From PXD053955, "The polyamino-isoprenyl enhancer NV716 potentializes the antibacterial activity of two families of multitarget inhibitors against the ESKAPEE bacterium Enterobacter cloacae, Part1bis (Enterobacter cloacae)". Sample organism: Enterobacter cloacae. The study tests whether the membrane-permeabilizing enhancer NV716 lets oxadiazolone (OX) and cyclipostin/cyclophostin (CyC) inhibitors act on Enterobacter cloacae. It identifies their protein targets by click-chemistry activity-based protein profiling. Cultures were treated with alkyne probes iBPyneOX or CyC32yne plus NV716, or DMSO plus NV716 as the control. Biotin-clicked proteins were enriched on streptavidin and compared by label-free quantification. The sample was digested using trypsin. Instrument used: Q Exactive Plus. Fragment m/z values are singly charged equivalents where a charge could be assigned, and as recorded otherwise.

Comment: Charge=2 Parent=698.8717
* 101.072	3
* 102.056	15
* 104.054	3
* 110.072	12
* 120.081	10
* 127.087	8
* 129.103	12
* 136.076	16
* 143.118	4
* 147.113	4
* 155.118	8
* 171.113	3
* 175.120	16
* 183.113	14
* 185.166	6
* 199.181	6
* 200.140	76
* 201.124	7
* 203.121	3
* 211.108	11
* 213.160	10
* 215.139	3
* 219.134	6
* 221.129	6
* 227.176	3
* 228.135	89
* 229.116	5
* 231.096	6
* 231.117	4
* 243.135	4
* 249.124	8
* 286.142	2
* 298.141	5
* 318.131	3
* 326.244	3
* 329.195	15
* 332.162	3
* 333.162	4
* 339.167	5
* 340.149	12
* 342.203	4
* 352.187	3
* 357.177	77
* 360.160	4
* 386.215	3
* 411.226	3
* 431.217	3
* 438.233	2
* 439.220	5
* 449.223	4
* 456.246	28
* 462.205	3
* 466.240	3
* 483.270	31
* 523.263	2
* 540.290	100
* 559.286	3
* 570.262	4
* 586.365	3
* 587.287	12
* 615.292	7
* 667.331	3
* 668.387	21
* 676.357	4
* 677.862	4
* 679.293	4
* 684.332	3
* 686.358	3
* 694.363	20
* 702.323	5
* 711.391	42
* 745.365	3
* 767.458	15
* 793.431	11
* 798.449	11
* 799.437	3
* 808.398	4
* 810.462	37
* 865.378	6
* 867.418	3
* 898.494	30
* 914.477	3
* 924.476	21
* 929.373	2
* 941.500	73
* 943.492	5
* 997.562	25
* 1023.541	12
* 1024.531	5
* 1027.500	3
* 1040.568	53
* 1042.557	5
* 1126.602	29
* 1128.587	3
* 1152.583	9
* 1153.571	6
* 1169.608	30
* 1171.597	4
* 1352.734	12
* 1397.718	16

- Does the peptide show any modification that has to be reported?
  Affirmative: carbamylation on K7.

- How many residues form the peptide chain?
  13 residues.

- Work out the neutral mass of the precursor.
  It comes to 1395.729 Da, via (m/z − 1.00728) × 2.

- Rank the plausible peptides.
  NLEVMVK[+43.0058]GPGPGR (0.90)

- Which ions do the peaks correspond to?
  - 175.120: y1
- 329.195: y3
- 386.215: y4
- 483.270: y5
- 540.290: y6
- 711.391: y7
- 810.462: y8
- 941.500: y9
- 1040.568: y10
- 1169.608: y11
- 228.135: b2
- 357.177: b3
- 456.246: b4
- 587.287: b5
- 686.358: b6
- 914.477: b8
- 466.240: y5-NH3
- 523.263: y6-NH3
- 694.363: y7-NH3
- 793.431: y8-NH3
- 924.476: y9-NH3
- 1023.541: y10-NH3
- 1152.583: y11-NH3
- 211.108: b2-NH3
- 339.167: b3-H2O
- 340.149: b3-NH3
- 438.233: b4-H2O
- 439.220: b4-NH3
- 570.262: b5-NH3
- 200.140: a2
- 203.121: VM-CO internal
- 215.139: LE-CO internal
- 231.117: VM internal
- 243.135: LE internal
- 342.203: LEV internal
- 360.160: EVM internal
- 102.056: imm E
- 104.054: imm M

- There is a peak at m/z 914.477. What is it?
  The m/z 914.477 peak is b8, meaning the first 8 residues (NLEVMVKG), charge 1+.

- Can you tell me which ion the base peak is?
  m/z 540.290, ion y6, the last 6 residues (GPGPGR), charge 1+.